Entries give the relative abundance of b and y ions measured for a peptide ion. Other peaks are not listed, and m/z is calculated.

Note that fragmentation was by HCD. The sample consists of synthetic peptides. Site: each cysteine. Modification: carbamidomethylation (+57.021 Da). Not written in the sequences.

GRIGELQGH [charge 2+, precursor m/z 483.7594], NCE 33
```
#1 156.077: 100 <y1>
#2 213.098: 59 <y2>
#3 214.130: 6 <b2>
#4 313.685: 4 <b6++>
#5 341.157: 5 <y3>
#6 384.235: 6 <b4>
#7 454.241: 6 <y4>
#8 513.278: 34 <b5>
#9 626.362: 25 <b6>
#10 640.305: 6 <y6>
#11 753.389: 4 <y7>
#12 754.421: 43 <b7>
#13 811.442: 64 <b8>
```

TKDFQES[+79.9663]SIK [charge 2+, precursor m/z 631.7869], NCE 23
```
#1 147.113: 23 <y1>
#2 230.150: 59 <b2>
#3 345.177: 26 <b3>
#4 347.229: 13 <y3>
#5 492.245: 12 <b4>
#6 514.227: 8 <y4>
#7 620.304: 9 <b5>
#8 643.270: 10 <y5>
#9 749.346: 13 <b6>
#10 918.397: 22 <y7>
#11 1033.424: 100 <y8>
#12 1116.461: 15 <b9>
```

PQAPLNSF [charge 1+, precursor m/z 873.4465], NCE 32
```
#1 226.119: 52 <b2>
#2 253.118: 5 <y2>
#3 297.156: 71 <b3>
#4 367.161: 14 <y3>
#5 394.208: 14 <b4>
#6 480.245: 7 <y4>
#7 507.293: 23 <b5>
#8 577.298: 100 <y5>
#9 621.336: 6 <b6>
#10 648.335: 36 <y6>
#11 708.367: 9 <b7>
```